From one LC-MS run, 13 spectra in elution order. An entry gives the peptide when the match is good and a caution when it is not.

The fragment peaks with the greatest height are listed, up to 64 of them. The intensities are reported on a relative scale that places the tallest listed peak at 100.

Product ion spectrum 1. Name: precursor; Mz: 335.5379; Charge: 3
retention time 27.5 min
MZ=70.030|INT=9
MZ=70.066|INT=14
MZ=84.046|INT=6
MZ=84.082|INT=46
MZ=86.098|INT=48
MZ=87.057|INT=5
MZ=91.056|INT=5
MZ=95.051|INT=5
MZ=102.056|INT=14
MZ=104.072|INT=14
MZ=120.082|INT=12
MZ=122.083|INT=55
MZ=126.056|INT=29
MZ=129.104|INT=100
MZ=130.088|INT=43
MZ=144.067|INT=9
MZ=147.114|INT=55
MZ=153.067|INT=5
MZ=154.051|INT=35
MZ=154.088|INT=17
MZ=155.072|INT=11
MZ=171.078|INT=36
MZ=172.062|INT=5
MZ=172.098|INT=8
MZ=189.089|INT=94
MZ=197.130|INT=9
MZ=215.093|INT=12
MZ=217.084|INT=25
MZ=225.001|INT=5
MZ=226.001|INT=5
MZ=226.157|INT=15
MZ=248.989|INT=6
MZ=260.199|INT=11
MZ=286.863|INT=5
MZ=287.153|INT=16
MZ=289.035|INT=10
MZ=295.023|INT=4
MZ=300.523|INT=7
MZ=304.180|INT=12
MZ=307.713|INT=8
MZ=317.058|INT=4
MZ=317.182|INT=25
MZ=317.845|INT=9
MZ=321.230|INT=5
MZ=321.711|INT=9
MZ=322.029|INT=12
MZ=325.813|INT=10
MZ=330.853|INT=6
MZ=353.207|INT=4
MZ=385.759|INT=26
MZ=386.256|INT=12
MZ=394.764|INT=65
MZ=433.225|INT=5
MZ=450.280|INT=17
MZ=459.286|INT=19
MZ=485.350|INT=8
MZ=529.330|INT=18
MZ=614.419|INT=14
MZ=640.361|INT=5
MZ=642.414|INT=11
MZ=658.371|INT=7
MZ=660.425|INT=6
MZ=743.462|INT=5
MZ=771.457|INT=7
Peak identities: no ion series assigned
Sequence: unidentified
Precursor neutral mass: 1003.592 Da

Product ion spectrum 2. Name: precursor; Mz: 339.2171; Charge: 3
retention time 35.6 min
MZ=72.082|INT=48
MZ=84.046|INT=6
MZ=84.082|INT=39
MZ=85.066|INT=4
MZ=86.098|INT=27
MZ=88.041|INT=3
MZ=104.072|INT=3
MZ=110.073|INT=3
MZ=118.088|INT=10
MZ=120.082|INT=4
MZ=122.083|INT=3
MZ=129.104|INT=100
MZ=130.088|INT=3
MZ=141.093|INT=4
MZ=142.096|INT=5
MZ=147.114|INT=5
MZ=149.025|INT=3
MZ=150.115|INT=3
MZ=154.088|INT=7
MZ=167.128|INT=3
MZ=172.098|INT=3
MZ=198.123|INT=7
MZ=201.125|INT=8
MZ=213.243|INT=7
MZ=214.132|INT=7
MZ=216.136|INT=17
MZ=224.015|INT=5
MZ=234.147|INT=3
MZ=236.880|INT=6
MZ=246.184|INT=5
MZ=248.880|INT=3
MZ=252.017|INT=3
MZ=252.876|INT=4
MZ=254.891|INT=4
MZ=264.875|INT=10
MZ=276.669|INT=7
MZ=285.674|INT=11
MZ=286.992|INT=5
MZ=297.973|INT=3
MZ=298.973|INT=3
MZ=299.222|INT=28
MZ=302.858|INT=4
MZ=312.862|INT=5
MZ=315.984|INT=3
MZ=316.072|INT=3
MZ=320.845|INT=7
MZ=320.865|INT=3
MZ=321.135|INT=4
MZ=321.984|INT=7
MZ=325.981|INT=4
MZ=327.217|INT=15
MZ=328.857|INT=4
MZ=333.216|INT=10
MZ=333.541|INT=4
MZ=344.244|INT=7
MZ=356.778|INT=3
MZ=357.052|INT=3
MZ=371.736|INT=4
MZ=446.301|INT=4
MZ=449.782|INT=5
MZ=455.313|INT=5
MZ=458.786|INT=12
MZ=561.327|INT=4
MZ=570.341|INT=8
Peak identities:
immonium V 72.08
immonium K-17 84.08
a3 299.22
immonium L/I 86.10
b3 327.22
b5^2 285.67
y1 118.09
y3 333.22
b5 570.34
b5-18^2 276.67
b2 214.13
y2 246.18
b8^2 449.78
b4 455.31
y5 561.33
parent-17^3 333.54
y4 446.30
immonium D 88.04
Sequence: RGIKDLSKV - 0.99
Modifications: none
Share of listed intensity explained: 43%
Precursor neutral mass: 1014.629 Da

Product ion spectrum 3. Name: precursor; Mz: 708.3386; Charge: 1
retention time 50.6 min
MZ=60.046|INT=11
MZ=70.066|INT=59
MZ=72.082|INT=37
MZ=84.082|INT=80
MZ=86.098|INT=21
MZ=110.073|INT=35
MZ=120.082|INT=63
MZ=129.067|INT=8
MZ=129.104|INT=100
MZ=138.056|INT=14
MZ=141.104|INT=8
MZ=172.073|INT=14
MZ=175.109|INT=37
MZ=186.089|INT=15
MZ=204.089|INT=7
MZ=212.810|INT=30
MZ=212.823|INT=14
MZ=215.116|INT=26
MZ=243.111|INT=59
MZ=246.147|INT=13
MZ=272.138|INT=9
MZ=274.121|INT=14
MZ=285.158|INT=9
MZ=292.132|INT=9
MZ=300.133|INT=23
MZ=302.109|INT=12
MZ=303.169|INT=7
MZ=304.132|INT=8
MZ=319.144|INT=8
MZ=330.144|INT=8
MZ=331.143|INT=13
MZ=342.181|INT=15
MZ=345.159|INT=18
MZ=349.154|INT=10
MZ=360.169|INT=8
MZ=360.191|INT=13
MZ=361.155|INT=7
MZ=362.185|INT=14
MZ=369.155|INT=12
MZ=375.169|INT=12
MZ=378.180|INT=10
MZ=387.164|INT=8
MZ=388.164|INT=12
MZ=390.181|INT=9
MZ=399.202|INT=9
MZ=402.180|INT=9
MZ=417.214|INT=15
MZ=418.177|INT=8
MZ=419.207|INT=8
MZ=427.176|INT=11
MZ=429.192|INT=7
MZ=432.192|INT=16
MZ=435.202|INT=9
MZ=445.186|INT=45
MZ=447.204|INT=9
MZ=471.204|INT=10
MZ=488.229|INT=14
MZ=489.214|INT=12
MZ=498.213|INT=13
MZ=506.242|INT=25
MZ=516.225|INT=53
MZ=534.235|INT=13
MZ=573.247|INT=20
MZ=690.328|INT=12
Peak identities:
immonium F 120.08
GGGA internal 243.11
b7-18 516.23
b6-18 445.19
y2 175.11
immonium V 72.08
a7 506.24
b8-18 573.25
GGA internal 186.09
y6 417.21
GGG internal 172.07
y3 246.15
b4-18 331.14
b7 534.24
y5 360.19
parent-18 690.33
b5-18 388.16
a1 60.05
b4 349.15
b3 292.13
y4-18 285.16
GFGG internal 319.14
y4 303.17
Sequence: SGFGGGAGV - 0.99
Modifications: none
Share of listed intensity explained: 41%
Precursor neutral mass: 707.331 Da

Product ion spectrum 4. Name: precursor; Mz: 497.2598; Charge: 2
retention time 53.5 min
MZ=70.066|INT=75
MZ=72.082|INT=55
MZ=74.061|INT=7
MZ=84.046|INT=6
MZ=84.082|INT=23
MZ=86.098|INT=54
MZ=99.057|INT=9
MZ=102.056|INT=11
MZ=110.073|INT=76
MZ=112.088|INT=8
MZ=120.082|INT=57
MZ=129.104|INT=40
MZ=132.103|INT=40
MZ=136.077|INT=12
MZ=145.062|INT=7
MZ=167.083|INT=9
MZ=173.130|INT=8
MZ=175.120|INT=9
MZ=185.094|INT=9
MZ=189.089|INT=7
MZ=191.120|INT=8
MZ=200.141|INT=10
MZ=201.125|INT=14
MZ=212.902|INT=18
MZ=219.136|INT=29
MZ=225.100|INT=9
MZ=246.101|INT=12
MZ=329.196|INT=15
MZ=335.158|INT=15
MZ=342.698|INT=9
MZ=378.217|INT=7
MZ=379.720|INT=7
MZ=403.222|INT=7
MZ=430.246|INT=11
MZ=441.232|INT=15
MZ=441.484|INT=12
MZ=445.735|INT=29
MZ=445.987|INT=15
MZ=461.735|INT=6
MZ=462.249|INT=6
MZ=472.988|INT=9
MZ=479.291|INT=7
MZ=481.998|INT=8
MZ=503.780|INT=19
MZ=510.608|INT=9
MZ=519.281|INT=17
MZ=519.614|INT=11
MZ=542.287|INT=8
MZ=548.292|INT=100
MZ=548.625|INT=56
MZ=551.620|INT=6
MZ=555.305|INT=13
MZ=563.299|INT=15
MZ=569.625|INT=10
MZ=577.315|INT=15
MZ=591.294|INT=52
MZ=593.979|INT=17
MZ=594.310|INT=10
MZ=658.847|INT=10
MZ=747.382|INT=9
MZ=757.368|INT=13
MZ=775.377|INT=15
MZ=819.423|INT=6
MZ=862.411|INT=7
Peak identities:
immonium P 70.07
immonium F 120.08
immonium L/I 86.10
b5 591.29
y1 132.10
y2 219.14
b7 775.38
a5 563.30
y2-18 201.13
b7-18 757.37
immonium E 102.06
a7 747.38
immonium R-17 112.09
b8 862.41
y4 403.22
immonium E-18 84.05
b4 462.25
Sequence: RAFSEPSSL - 0.85; alternatively other - 0.15
Modifications: none
Share of listed intensity explained: 34%
Precursor neutral mass: 992.505 Da

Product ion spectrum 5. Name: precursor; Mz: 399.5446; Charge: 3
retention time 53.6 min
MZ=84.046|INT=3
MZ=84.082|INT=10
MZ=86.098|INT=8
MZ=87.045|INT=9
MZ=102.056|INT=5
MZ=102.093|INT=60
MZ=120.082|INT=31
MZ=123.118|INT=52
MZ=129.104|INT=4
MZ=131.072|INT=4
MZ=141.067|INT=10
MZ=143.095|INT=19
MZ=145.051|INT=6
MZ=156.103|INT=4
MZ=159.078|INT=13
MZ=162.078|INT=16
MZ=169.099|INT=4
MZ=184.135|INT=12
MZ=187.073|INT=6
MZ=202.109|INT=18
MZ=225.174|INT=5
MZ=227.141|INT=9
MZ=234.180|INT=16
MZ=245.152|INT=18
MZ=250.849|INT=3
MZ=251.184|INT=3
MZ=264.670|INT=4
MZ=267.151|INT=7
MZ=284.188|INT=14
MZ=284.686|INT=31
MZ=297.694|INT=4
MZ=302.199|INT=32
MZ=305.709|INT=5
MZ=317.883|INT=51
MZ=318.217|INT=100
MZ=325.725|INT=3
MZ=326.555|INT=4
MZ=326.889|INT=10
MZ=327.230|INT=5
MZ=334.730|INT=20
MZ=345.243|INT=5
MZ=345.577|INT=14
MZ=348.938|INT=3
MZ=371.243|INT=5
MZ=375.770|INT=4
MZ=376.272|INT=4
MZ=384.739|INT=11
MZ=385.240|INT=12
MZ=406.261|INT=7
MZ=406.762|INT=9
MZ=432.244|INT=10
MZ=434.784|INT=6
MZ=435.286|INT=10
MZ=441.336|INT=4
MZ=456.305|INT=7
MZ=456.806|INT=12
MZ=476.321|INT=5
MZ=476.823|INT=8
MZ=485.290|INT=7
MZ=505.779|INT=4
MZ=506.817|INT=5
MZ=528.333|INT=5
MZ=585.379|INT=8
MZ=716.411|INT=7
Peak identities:
immonium F 120.08
a2 159.08
y7^2 432.24
immonium K-17 84.08
immonium L/I 86.10
y6 716.41
y4-17 456.31
b2 187.07
immonium E 102.06
y8^2 505.78
immonium E-18 84.05
Sequence: GEFFENRKGL - 0.90
Modifications: none
Share of listed intensity explained: 13%
Precursor neutral mass: 1195.612 Da

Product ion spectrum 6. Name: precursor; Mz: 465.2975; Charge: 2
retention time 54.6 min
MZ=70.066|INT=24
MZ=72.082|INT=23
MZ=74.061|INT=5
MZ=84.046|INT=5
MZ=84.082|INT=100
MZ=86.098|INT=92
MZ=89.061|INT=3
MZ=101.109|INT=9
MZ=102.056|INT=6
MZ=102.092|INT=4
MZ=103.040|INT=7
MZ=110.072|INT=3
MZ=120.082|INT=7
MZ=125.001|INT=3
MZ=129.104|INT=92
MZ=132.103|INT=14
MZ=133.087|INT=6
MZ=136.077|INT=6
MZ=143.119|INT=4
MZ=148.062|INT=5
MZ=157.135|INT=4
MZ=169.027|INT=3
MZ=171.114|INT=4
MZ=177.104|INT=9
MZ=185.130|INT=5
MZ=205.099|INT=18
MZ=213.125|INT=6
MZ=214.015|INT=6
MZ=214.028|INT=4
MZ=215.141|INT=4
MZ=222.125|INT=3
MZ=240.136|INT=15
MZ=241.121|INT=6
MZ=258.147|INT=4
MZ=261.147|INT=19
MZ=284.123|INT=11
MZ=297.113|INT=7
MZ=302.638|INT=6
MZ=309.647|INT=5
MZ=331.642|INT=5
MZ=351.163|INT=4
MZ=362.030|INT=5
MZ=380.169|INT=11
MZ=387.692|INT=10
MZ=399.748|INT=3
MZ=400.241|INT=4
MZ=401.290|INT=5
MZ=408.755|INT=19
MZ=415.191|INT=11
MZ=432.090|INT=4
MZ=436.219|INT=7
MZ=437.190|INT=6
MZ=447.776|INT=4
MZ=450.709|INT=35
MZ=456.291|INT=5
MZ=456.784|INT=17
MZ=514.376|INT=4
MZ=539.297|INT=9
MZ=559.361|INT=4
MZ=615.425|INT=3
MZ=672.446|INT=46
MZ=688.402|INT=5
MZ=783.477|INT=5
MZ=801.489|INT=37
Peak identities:
immonium K-17 84.08
immonium L/I 86.10
y6 672.45
y7 801.49
parent-17^2 456.78
b2-18 240.14
y1 132.10
a1 101.11
b2-17 241.12
immonium E 102.06
immonium T 74.06
parent-18^2 456.29
y7-18 783.48
immonium E-18 84.05
y3 401.29
y4 514.38
b2 258.15
b7^2 399.75
y5 615.43
Sequence: KEGTIIRL - 0.98
Modifications: none
Share of listed intensity explained: 46%
Precursor neutral mass: 928.580 Da

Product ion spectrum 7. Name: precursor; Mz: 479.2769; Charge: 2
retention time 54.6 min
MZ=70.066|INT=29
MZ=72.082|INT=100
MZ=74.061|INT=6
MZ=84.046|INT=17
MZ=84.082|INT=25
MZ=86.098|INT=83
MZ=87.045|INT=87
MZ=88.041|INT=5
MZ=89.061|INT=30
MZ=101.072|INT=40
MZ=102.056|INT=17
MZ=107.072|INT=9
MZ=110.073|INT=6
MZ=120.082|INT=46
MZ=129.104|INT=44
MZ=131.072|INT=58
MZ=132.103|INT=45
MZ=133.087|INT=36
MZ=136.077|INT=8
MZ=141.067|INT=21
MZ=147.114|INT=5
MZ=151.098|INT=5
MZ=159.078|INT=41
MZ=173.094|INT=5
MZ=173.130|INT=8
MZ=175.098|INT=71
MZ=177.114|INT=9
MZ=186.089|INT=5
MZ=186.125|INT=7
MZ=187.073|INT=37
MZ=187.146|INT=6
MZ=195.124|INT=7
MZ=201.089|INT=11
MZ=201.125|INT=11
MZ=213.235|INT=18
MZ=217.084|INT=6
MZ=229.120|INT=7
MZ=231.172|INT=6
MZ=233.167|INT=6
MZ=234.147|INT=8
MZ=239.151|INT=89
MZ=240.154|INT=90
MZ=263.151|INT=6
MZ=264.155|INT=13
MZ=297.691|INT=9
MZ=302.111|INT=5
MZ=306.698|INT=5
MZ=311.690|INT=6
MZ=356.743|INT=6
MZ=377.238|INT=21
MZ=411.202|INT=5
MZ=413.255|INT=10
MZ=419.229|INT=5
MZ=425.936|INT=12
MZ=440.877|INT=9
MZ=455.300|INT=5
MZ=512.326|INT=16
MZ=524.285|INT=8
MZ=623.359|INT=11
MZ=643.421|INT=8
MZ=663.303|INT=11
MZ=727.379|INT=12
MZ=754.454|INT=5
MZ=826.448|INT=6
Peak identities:
immonium V 72.08
immonium L/I 86.10
y1 132.10
a2 159.08
immonium Q 101.07
b2 187.07
immonium K-17 84.08
immonium E 102.06
immonium E-18 84.05
b8 727.38
y7 643.42
y2 231.17
b9 826.45
y8-17 754.45
Sequence: GEQGGGKLVL - 0.90
Modifications: none
Share of listed intensity explained: 32%
Precursor neutral mass: 956.539 Da

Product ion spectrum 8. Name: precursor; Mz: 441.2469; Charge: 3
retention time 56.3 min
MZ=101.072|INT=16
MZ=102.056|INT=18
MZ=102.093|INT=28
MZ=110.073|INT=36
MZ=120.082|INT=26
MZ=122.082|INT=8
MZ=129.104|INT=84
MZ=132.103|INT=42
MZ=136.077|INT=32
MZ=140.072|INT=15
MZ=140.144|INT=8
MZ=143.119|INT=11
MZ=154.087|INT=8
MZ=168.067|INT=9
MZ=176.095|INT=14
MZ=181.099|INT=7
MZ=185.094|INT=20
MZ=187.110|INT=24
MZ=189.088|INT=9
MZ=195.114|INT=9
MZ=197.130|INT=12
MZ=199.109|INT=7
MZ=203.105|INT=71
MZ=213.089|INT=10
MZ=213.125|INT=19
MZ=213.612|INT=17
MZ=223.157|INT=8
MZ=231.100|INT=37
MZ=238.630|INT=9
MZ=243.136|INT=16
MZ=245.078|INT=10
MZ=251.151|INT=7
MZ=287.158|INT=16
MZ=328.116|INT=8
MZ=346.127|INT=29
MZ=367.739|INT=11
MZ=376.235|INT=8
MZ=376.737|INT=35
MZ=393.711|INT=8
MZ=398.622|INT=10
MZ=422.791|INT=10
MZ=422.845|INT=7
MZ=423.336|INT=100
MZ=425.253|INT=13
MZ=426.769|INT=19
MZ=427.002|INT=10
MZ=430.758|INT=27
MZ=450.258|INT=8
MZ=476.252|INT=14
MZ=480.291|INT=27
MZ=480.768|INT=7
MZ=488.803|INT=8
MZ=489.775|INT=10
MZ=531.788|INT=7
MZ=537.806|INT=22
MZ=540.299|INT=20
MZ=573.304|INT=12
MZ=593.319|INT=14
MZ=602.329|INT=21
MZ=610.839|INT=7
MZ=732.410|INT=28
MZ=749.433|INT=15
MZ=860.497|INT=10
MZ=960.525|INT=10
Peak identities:
a2 203.11
y1 132.10
b2 231.10
immonium Y 136.08
b3 346.13
y6-17 732.41
y7-17^2 430.76
y8-17^2 480.29
y9-17^2 537.81
y10-17^2 602.33
immonium E 102.06
immonium Q 101.07
b5^2 287.16
y2-17 243.14
y6 749.43
b5 573.30
b2-18 213.09
y7-17 860.50
b3-18 328.12
y8^2 488.80
b7^2 393.71
b8^2 450.26
y10^2 610.84
b9^2 531.79
Sequence: TEDVKGRIYQL - 0.99
Modifications: none
Share of listed intensity explained: 41%
Precursor neutral mass: 1320.719 Da

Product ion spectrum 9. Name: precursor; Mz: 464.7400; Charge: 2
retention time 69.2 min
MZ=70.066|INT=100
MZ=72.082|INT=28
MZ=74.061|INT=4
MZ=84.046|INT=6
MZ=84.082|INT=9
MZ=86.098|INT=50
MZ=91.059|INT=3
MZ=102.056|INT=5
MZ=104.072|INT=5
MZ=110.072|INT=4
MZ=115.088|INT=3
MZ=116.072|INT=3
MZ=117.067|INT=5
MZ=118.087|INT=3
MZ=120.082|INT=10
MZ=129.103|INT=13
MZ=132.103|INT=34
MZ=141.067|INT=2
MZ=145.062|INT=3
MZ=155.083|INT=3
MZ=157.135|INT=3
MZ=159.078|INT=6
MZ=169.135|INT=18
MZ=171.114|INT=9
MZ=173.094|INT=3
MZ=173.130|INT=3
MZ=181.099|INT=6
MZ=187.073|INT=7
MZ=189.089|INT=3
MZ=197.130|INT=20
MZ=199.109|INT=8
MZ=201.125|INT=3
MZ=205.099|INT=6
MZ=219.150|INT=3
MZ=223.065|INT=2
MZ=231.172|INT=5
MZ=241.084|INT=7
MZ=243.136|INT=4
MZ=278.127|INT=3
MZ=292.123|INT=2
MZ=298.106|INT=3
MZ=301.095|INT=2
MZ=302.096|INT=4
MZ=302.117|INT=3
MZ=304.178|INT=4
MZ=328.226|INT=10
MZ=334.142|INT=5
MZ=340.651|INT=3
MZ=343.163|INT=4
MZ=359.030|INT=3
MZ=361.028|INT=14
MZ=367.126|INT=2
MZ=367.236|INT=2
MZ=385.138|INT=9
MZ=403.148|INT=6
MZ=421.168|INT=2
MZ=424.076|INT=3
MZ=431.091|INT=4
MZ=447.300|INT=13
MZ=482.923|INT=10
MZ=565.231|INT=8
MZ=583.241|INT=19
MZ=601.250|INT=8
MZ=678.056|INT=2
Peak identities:
immonium P 70.07
immonium L/I 86.10
y1 132.10
immonium V 72.08
PV internal 197.13
b6-18 583.24
PV-28 internal 169.14
y3 328.23
b4-18 385.14
PT-28 internal 171.11
PT internal 199.11
b6 601.25
b2-18 241.08
EG internal 187.07
PT-18 internal 181.10
b4 403.15
immonium E-18 84.05
EG-28 internal 159.08
a1 102.06
y2 231.17
GS-28 internal 117.07
immonium T 74.06
GSPT internal 343.16
GS internal 145.06
b3-18 298.11
Sequence: EEGSPTPVL - 0.99
Modifications: none
Share of listed intensity explained: 68%
Precursor neutral mass: 927.465 Da

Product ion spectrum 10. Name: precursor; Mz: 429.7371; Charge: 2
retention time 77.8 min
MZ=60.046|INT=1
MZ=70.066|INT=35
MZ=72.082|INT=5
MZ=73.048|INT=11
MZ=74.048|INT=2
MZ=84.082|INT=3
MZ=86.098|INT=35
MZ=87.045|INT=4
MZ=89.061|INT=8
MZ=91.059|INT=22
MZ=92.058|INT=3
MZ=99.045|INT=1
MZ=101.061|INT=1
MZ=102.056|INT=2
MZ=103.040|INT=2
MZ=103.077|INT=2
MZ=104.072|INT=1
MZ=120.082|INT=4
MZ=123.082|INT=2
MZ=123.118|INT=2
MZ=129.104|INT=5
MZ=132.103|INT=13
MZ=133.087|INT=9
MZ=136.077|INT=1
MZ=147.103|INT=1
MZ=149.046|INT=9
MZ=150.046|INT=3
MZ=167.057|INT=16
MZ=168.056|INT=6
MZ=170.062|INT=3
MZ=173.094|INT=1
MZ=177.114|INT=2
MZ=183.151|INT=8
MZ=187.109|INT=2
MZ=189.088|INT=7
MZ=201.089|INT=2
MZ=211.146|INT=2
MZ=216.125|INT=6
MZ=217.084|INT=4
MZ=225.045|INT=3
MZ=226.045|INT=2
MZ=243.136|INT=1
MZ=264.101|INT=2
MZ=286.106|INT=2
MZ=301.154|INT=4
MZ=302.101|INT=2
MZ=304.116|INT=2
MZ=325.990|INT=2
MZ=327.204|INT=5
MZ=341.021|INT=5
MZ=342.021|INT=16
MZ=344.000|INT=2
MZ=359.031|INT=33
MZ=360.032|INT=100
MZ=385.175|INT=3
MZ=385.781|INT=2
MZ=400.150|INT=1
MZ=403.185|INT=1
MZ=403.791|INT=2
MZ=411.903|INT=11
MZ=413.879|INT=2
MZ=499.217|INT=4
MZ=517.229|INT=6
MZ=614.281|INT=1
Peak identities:
immonium L/I 86.10
immonium P 70.07
y1 132.10
a2 189.09
b5 517.23
immonium V 72.08
b2 217.08
b5-18 499.22
SVN internal 301.15
b4-18 385.18
immonium E 102.06
b3-18 286.11
b3 304.12
b4 403.19
a1 60.05
b6 614.28
Sequence: SESVNPIL - 0.99
Modifications: none
Share of listed intensity explained: 27%
Precursor neutral mass: 857.460 Da

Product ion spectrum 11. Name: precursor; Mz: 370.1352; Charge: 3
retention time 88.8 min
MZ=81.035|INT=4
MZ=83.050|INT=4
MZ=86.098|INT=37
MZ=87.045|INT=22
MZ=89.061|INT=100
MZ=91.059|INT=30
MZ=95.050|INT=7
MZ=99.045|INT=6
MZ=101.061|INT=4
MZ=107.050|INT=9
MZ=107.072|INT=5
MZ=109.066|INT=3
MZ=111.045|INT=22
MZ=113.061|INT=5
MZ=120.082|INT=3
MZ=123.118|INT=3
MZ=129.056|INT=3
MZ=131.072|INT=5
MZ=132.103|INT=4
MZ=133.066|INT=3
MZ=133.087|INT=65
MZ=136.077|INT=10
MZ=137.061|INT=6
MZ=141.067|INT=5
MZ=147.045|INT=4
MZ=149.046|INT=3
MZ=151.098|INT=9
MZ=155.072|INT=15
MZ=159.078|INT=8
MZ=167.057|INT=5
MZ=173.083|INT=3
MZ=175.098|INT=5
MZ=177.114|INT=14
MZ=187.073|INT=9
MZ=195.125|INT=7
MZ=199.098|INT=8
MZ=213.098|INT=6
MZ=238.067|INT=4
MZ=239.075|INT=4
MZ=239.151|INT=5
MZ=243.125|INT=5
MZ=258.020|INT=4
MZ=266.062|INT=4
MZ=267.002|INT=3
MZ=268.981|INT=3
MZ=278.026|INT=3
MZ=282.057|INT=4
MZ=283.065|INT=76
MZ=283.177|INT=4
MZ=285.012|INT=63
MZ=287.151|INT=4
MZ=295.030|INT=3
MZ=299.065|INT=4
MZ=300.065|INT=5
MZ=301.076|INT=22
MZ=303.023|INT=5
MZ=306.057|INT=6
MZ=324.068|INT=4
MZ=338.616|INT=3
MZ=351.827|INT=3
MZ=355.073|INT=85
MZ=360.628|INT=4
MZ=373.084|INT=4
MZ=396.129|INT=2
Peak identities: no ion series assigned
Sequence: none found
Precursor neutral mass: 1107.384 Da

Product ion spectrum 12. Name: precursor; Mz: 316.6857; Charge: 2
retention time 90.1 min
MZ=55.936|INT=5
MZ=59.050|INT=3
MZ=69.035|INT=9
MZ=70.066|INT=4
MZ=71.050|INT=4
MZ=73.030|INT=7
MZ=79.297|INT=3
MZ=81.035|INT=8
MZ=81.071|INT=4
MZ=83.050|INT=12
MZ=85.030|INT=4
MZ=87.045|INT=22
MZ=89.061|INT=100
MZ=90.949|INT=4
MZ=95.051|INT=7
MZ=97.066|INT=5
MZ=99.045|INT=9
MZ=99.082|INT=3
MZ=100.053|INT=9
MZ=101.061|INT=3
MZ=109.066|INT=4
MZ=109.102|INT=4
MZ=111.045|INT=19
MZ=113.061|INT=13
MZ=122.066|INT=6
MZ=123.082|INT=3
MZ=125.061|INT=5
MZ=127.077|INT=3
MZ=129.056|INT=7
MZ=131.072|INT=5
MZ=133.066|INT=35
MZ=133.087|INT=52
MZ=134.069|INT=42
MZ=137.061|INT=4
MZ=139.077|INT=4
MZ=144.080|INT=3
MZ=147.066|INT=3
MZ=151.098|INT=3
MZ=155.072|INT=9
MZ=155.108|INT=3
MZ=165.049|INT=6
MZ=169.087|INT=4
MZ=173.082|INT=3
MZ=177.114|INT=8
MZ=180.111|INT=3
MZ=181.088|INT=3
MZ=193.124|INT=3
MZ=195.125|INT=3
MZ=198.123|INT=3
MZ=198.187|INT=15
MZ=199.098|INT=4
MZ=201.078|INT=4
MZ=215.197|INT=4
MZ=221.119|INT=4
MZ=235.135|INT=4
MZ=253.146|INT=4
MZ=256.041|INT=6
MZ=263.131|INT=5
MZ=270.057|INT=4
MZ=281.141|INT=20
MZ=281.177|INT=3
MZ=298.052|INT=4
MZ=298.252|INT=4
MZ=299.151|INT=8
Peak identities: no ion series assigned
Sequence: unknown
Precursor neutral mass: 631.357 Da

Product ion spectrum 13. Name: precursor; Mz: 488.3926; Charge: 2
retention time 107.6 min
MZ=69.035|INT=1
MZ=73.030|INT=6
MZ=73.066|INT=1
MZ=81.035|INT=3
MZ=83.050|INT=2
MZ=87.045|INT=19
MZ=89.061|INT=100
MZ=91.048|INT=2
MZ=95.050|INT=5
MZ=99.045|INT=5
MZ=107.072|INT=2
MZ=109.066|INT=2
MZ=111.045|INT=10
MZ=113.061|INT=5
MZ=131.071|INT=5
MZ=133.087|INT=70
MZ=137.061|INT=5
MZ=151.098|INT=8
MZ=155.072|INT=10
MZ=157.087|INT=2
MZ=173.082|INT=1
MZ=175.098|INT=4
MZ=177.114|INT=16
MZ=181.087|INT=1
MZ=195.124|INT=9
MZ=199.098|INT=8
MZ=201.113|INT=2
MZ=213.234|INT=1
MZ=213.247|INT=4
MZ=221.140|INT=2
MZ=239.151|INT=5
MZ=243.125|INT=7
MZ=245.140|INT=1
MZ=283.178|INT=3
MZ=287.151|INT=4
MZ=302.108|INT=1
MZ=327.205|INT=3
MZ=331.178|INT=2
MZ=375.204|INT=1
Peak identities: no ion series assigned
Sequence: no confident match
Precursor neutral mass: 974.771 Da

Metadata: The sample under study is from Homo sapiens. Experimental condition: strain: HAP1; material: cultured cells; extract: HLA class I immunopeptides (W6/32 immunoprecipitation). Enzyme: none (no digestion step). Mass spectrometer: Q Exactive HF. Fragmentation method: HCD.